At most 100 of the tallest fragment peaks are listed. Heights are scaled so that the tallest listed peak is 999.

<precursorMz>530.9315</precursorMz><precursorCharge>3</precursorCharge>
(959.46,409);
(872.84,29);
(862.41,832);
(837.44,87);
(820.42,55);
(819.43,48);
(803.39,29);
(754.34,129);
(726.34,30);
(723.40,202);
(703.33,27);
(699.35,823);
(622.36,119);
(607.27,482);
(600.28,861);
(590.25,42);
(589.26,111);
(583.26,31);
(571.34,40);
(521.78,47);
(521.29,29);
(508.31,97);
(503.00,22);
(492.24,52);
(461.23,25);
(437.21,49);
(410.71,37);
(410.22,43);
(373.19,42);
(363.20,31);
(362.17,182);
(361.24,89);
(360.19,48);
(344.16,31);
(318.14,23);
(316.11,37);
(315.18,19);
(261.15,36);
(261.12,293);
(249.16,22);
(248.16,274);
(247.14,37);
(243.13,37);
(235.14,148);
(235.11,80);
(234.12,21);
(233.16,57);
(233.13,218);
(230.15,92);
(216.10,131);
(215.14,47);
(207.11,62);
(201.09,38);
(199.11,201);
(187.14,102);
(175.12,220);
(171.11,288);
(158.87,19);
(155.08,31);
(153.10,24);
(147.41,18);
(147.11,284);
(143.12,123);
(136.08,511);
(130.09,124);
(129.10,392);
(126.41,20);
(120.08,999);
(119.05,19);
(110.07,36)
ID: KYAEDFNTNFITK
Match confidence: 99%
Chemical formula: C73H107N17O23
Calculated mass: 1589.7726 Da
Precursor error: +0.1 ppm
Intensity explained: 42%
Cleavages seen: 10 of 12
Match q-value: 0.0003
Order not fixed by the main ion series: K1-A3
Labelled peaks:
- F immonium, 120.08
- y1-H2O, 129.10
- y1-NH3, 130.09
- Y immonium, 136.08
- y1, 147.11
- y2-H2O, 230.15
- y2, 248.16
- internal AED, 316.11
- y3, 361.24
- b3, 363.20
- y7-H2O^2, 410.22
- y7-NH3^2, 410.71
- b4, 492.24
- y4, 508.31
- b5-H2O, 589.26
- b5-NH3, 590.25
- b5, 607.27
- y5, 622.36
- y6, 723.40
- a6, 726.34
- b6, 754.34
- y7-H2O, 819.43
- y7-NH3, 820.42
- y7, 837.44

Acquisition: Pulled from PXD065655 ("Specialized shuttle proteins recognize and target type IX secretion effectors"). The biological material was derived from Flavobacterium johnsoniae. The protein sample was treated with trypsin for digestion. Data acquired on Q Exactive Plus. Note that fragments of known charge are reported as if singly charged.